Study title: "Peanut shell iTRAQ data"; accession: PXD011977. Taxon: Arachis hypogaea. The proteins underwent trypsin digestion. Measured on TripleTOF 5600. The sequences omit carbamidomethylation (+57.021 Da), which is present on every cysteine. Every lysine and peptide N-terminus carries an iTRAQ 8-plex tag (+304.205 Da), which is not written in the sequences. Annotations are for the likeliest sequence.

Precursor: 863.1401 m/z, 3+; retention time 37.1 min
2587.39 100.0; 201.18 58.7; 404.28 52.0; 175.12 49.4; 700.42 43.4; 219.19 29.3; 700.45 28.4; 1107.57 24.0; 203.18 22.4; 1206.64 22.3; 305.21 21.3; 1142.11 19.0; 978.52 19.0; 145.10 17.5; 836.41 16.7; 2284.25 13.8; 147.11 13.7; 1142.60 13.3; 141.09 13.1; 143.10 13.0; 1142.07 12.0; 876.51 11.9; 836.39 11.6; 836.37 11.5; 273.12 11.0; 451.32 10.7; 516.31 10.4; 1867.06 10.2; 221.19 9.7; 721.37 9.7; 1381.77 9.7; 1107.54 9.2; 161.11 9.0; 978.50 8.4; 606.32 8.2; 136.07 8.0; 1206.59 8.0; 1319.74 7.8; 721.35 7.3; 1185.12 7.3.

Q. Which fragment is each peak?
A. 136.07 imm. Y, 175.12 y1, 273.12 y2-NH3, 404.28 b1, 516.31 y4, 700.45 y6, 721.37 b4, 836.39 b5, 876.51 y12²⁺, 978.52 y8, 1107.57 y9, 1206.64 y10, 1319.74 y11, 1381.77 b7, 1867.06 y13, 2587.39 precursor

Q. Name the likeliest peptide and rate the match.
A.
#1 VSDDDKLVEYDALLLDR [confident]